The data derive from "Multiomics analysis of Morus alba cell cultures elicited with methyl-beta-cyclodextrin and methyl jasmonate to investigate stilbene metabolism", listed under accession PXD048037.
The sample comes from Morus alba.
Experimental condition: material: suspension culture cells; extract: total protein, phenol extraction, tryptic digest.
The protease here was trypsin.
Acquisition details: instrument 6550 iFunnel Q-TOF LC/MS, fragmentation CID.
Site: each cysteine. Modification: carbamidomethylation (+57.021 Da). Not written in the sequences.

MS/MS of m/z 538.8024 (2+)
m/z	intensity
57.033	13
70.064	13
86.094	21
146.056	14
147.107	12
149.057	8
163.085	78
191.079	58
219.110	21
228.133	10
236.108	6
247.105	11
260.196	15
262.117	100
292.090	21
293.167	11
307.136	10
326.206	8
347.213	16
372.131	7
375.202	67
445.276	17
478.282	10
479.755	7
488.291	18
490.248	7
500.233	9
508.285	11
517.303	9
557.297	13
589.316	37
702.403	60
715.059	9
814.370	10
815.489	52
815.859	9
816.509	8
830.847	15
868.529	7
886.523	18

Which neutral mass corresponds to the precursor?
Take the m/z, subtract 1.00728, multiply what remains by 2, and you get 1075.590 Da.

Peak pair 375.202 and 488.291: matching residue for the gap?
They sit 113.089 apart, and that matches leucine or isoleucine (L/I) (residue mass 113.084).

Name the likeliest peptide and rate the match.
(carb)-FALLVDDLK
Conf.: high, 90%
Other candidates: none in contention

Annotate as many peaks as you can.
  86.094 immonium L/I
  163.085 a1
  191.079 b1
  260.196 y2
  262.117 b2
  347.213 a3
  375.202 b3
  488.291 b4
  490.248 y4
  589.316 y5
  702.403 y6
  815.489 y7
  886.523 y8

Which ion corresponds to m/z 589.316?
m/z 589.316 is labelled y5, which refers to the last 5 residues (VDDLK), charge 1+.